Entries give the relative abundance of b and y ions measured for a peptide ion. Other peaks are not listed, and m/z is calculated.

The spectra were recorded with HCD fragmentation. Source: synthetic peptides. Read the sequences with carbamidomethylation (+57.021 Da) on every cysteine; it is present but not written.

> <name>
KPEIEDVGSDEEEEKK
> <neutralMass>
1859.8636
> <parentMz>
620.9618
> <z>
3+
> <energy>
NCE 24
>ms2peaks
{147.113, 14} y_1
{226.155, 14} b_2
{275.208, 25} y_2
{331.671, 5} y_5++
{356.679, 6} b_6++
{396.193, 21} y_6++
{404.250, 5} y_3
{406.213, 3} b_7++
{434.724, 6} b_8++
{453.706, 11} y_7++
{468.282, 5} b_4
{478.240, 3} b_9++
{497.222, 26} y_8++
{525.733, 42} y_9++
{533.293, 10} y_4
{535.754, 6} b_10++
{575.267, 62} y_10++
{597.324, 7} b_5
{600.275, 9} b_11++
{632.781, 5} y_11++
{662.336, 19} y_5
{664.796, 4} b_12++
{697.302, 8} y_12++
{712.351, 91} b_6
{753.844, 11} y_13++
{791.378, 15} y_6
{793.839, 12} b_14++
{811.420, 28} b_7
{818.365, 23} y_14++
{857.886, 9} b_15++
{866.892, 100} y_15++
{868.441, 16} b_8
{906.405, 21} y_7
{955.473, 7} b_9
{993.437, 14} y_8
{1050.459, 36} y_9
{1070.500, 14} b_10
{1149.527, 3} y_10

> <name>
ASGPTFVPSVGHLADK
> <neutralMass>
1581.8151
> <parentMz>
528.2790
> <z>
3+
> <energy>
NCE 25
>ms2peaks
{147.113, 4} y_1
{159.076, 21} b_2
{216.098, 1} b_3
{262.140, 1} y_2
{292.164, 2} y_5++
{320.674, 3} y_6++
{333.177, 3} y_3
{370.208, 2} y_7++
{413.725, 2} y_8++
{414.198, 1} b_5
{446.261, 3} y_4
{462.251, 100} y_9++
{511.785, 40} y_10++
{561.267, 5} b_6
{583.320, 3} y_5
{585.319, 21} y_11++
{635.843, 26} y_12++
{640.341, 14} y_6
{660.335, 4} b_7
{684.370, 34} y_13++
{712.880, 46} y_14++
{739.410, 4} y_7
{756.396, 14} y_15++
{826.442, 7} y_8
{844.420, 1} b_9
{923.495, 73} y_9
{1022.563, 7} y_10
{1169.631, 3} y_11
{1270.679, 1} y_12

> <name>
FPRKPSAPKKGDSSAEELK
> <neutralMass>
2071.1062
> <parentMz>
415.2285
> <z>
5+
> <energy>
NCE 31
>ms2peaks
{147.113, 100} y_1
{201.118, 2} b_3++
{245.128, 2} b_2
{259.645, 2} y_4++
{260.197, 86} y_2
{265.166, 4} b_4++
{295.163, 6} y_5++
{313.692, 8} b_5++
{357.208, 6} b_6++
{389.239, 40} y_3
{392.727, 37} b_7++
{398.908, 2} b_11+++
{401.230, 7} b_3
{437.251, 14} b_12+++
{441.253, 5} b_8++
{466.261, 23} b_13+++
{495.272, 58} b_14+++
{505.301, 9} b_9++
{518.282, 71} y_4
{518.951, 31} b_15+++
{529.325, 20} b_4
{561.965, 3} b_16+++
{569.348, 4} b_10++
{589.319, 24} y_5
{597.859, 4} b_11++
{642.353, 2} y_18+++
{655.372, 10} b_12++
{698.888, 6} b_13++
{742.404, 6} b_14++
{772.402, 3} y_15++
{777.923, 4} b_15++
{784.446, 17} b_7
{842.444, 2} b_16++
{1009.594, 2} b_9

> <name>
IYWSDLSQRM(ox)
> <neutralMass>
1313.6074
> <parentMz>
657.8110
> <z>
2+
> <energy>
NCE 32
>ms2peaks
{166.053, 4} y_1
{277.155, 34} b_2
{322.154, 24} y_2
{450.213, 9} y_3
{463.234, 4} b_3
{519.737, 4} y_8++
{537.245, 44} y_4
{550.266, 3} b_4
{650.329, 38} y_5
{665.293, 2} b_5
{765.356, 41} y_6
{852.388, 100} y_7
{1038.467, 81} y_8
{1201.531, 11} y_9

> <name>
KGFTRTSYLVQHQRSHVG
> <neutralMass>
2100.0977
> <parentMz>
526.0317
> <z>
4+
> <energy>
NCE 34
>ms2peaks
{175.108, 25} y_2
{186.124, 3} b_2
{312.167, 3} y_3
{342.183, 1} y_6++
{399.199, 3} y_4
{410.712, 12} y_7++
{471.246, 34} b_8++
{473.589, 3} b_12+++
{474.742, 5} y_8++
{516.276, 3} b_13+++
{524.276, 8} y_9++
{527.788, 10} b_9++
{555.300, 8} y_5
{568.309, 3} b_14+++
{577.322, 9} b_10++
{580.818, 4} y_10++
{590.312, 5} y_15+++
{597.320, 4} b_15+++
{639.334, 13} y_16+++
{641.351, 5} b_11++
{643.006, 22} b_16+++
{658.342, 100} y_17+++
{662.349, 5} y_11++
{683.358, 10} y_6
{709.881, 1} b_12++
{756.389, 3} y_13++
{820.417, 9} y_7
{948.476, 4} y_8
{1153.636, 1} b_10

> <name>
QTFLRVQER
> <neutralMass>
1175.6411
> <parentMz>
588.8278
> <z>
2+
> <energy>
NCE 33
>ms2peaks
{175.119, 100} y_1
{230.114, 14} b_2
{304.162, 12} y_2
{377.182, 6} b_3
{432.220, 17} y_3
{474.275, 6} y_7++
{531.289, 31} y_4
{646.367, 10} b_5
{745.436, 7} b_6
{947.542, 7} y_7
{1002.537, 49} b_8

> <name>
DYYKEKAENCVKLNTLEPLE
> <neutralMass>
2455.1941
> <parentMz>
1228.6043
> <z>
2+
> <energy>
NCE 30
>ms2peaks
{261.145, 14} y_2
{279.098, 10} b_2
{358.197, 78} y_3
{442.161, 8} b_3
{487.240, 12} y_4
{570.256, 4} b_4
{699.298, 16} b_5
{815.415, 2} y_7
{821.401, 6} b_13++
{827.393, 10} b_6
{878.422, 8} b_14++
{898.430, 8} b_7
{928.499, 2} y_8
{928.946, 6} b_15++
{985.488, 18} b_16++
{1008.028, 6} y_17++
{1027.473, 14} b_8
{1050.009, 100} b_17++
{1056.594, 10} y_9
{1089.559, 8} y_18++
{1098.536, 8} b_18++
{1141.516, 6} b_9
{1155.078, 18} b_19++
{1171.091, 8} y_19++
{1301.547, 2} b_10
{1400.615, 6} b_11

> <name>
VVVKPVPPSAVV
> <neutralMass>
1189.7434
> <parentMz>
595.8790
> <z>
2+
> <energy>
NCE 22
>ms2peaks
{118.086, 2} y_1
{199.144, 17} b_2
{217.155, 30} y_2
{288.192, 3} y_3
{298.213, 6} b_3
{360.244, 5} b_7++
{408.771, 5} b_8++
{426.307, 3} b_4
{452.287, 15} b_9++
{472.277, 3} y_5
{487.805, 100} b_10++
{496.811, 5} y_10++
{537.340, 64} b_11++
{569.329, 26} y_6
{622.429, 24} b_6
{719.481, 2} b_7
{765.451, 3} y_8
{893.545, 3} y_9
{903.566, 5} b_9
{974.603, 44} b_10
{992.614, 6} y_10
{1073.672, 3} b_11

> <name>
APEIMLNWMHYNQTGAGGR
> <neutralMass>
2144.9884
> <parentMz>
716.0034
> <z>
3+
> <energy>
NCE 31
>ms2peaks
{169.097, 58} b_2
{175.119, 31} y_1
{232.140, 4} y_2
{289.162, 4} y_3
{298.140, 93} b_3
{360.199, 4} y_4
{411.224, 25} b_4
{417.220, 28} y_5
{518.268, 34} y_6
{530.750, 37} y_10++
{542.264, 10} b_5
{596.270, 16} y_11++
{612.289, 4} b_10++
{646.327, 19} y_7
{689.309, 32} y_12++
{746.331, 62} y_13++
{760.370, 57} y_8
{769.391, 4} b_7
{802.873, 65} y_14++
{868.393, 100} y_15++
{923.433, 69} y_9
{924.935, 61} y_16++
{989.457, 49} y_17++
{1060.492, 70} y_10
{1191.532, 30} y_11
{1377.612, 10} y_12

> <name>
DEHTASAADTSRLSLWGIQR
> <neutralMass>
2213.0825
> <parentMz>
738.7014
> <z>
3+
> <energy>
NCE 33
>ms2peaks
{175.119, 15} y_1
{245.077, 2} b_2
{382.136, 30} b_3
{473.283, 5} y_4
{483.183, 13} b_4
{554.221, 4} b_5
{641.253, 3} b_6
{658.875, 56} y_11++
{659.362, 39} y_5
{716.389, 7} y_12++
{751.907, 11} y_13++
{772.446, 4} y_6
{778.371, 1} b_15++
{787.426, 17} y_14++
{830.942, 49} y_15++
{859.478, 8} y_7
{866.460, 89} y_16++
{898.354, 1} b_9
{899.921, 4} b_17++
{916.984, 100} y_17++
{972.562, 6} y_8
{985.514, 8} y_18++